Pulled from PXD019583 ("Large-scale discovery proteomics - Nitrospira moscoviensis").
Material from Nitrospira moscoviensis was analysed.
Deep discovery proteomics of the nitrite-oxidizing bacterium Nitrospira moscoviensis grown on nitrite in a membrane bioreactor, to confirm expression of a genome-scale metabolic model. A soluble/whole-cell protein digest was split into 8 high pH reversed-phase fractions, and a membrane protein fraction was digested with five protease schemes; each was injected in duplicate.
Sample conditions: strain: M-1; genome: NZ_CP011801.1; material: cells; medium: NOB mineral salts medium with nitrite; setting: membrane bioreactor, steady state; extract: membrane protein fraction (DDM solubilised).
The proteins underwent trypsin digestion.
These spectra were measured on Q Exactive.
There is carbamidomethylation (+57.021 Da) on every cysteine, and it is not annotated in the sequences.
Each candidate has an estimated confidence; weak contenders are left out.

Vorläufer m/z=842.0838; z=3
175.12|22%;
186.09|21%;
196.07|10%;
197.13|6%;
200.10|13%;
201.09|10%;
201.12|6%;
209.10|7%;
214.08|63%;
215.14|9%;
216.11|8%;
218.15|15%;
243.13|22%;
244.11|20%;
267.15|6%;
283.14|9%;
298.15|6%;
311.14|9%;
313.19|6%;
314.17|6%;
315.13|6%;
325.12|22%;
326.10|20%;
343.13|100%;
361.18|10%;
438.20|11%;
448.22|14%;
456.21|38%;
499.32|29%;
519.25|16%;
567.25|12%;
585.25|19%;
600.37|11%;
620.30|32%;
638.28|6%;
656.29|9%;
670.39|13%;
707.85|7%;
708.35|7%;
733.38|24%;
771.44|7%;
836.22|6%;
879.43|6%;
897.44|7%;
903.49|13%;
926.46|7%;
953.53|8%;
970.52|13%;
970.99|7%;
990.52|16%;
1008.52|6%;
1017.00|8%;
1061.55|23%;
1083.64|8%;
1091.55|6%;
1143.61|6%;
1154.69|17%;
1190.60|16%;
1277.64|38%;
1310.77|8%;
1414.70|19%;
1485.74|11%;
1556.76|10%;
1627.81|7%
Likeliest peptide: (+27.99)-NAELEAQLAAAHSEASGLLTASGER - 90%
Mass error: +3.7 ppm
Explained intensity: 75%
Taxon: Nitrospira moscoviensis
Residues whose order the peaks leave open: N1-A2, Q7-L8, G17-L18, G23-E24
Peak identities: 175.12 is y1; 186.09 is a2; 196.07 is b2-H2O; 197.13 is internal LT-H2O; 200.10 is internal AQ; 201.09 is internal AE; 209.10 is internal AH; 214.08 is b2; 215.14 is internal LT; 243.13 is internal EL; 313.19 is internal AQL; 314.17 is internal AEL; 315.13 is a3; 325.12 is b3-H2O; 326.10 is b3-NH3; 343.13 is b3; 361.18 is y3; 438.20 is b4-H2O; 448.22 is y4; 456.21 is b4; 519.25 is y5; 585.25 is b5; 620.30 is y6; 638.28 is b6-H2O; 656.29 is b6; 707.85 is y14 2+; 708.35 is y14 2+ M+1; 733.38 is y7; 879.43 is b8-H2O; 897.44 is b8; 903.49 is y9; 926.46 is y19-NH3 2+; 990.52 is y10; 1061.55 is y11; 1091.55 is y22 2+; 1190.60 is y12; 1277.64 is y13; 1414.70 is y14; 1485.74 is y15; 1556.76 is y16; 1627.81 is y17